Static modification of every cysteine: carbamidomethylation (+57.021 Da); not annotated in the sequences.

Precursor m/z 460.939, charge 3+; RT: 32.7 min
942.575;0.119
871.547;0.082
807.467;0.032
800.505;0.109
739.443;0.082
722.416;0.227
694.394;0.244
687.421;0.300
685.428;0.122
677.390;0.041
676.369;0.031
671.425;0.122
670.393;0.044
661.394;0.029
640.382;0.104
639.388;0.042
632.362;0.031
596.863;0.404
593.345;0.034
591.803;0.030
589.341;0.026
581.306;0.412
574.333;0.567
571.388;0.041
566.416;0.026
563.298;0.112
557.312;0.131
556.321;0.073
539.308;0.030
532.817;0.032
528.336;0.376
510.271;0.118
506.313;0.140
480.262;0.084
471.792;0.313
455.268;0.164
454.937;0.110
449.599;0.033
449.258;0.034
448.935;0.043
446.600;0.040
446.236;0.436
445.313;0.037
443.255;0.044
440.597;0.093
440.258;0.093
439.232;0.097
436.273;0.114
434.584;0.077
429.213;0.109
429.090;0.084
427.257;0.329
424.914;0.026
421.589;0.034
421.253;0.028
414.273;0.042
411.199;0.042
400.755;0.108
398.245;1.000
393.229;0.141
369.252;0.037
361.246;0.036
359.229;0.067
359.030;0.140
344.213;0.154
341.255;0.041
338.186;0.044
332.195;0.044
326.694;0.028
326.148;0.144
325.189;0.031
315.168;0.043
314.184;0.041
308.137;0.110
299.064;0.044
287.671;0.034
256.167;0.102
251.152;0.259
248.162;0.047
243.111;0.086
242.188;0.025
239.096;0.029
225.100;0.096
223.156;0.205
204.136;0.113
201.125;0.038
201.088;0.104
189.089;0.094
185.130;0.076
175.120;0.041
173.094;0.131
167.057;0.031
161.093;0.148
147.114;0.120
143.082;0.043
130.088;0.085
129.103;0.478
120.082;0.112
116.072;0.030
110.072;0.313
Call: TSHLAALLKNQGK
Match confidence: confident, 99%
Modifications: none; Calculated monoisotopic mass: 1379.7885 Da
What each peak is: imm(H) at 110.072; y1-H2O+ at 129.103; y1-NH3+ at 130.088; AA internal at 143.082; y1+ at 147.114; a2+ at 161.093; LA internal at 185.130; b2+ at 189.089; y2+ at 204.136; HL-CO internal at 223.156; SH internal at 225.100; LK internal at 242.188; NQ internal at 243.111; HL internal at 251.152; LAA internal at 256.167; y5++ at 287.671; b3-H2O+ at 308.137; y3-H2O+ at 314.184; y3-NH3+ at 315.168; b3+ at 326.148; y3+ at 332.195; SHL internal at 338.186; y6++ at 344.213; LAAL internal at 369.252; HLAA internal at 393.229; y11+++ at 398.245; y7++ at 400.755; y12+++ at 427.257; y4-NH3+ at 429.213; y8++ at 436.273; b4+ at 439.232; y4+ at 446.236; precursor-H2O+++ at 454.937; precursor-NH3+++ at 455.268; y9++ at 471.792; b5+ at 510.271; y10++ at 528.336; y5-NH3+ at 557.312; b6-H2O+ at 563.298; y5+ at 574.333; b6+ at 581.306; b11++ at 589.341; y11++ at 596.863; y12++ at 640.382; y6-NH3+ at 670.393; y6+ at 687.421; b7+ at 694.394; y7+ at 800.505; y8+ at 871.547; y9+ at 942.575

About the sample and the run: Organism of origin: Homo sapiens. Protease: trypsin. For these spectra the fragmentation method was HCD.